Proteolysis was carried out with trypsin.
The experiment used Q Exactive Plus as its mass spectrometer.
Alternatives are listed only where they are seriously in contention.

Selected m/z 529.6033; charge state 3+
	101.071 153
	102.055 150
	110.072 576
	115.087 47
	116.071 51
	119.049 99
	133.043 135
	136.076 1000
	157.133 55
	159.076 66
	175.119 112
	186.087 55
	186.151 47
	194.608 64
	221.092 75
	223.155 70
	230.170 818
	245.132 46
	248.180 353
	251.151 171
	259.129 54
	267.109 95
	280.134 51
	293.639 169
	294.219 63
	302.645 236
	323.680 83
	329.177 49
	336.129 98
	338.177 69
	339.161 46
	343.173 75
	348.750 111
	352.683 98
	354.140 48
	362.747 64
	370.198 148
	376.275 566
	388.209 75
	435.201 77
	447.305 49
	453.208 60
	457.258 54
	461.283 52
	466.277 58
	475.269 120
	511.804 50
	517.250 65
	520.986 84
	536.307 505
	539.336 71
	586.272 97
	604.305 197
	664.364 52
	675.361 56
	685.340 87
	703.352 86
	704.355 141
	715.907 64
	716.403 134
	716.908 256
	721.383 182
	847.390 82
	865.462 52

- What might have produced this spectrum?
  1) HLHESVYGQC(cam)K(tmt), probability 99%

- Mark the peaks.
  101.071,immonium Q
102.055,immonium E
110.072,immonium H
133.043,immonium C(cam)
136.076,immonium Y
186.087,internal-GQ
194.608,b3^2
221.092,internal-YG
223.155,a2
230.170,tag ion
251.151,b2
259.129,b4^2
267.109,internal-HE
293.639,b5-H2O^2
302.645,b5^2
336.129,internal-HES-H2O
343.173,b6-H2O^2
352.683,y4-NH3^2
354.140,internal-HES
370.198,b3-H2O
376.275,y1
388.209,b3
453.208,internal-HESV
517.250,b4
536.307,y2
586.272,b5-H2O
664.364,y3
675.361,a6
685.340,b6-H2O
703.352,b6
704.355,y4-NH3
721.383,y4

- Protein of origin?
  Histidine-rich glycoprotein (FETUB, A0A8C0NY37), residues 107 to 117.

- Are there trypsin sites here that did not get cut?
  Zero.

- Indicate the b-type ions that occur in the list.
  b2, b3, b4, b5 and b6.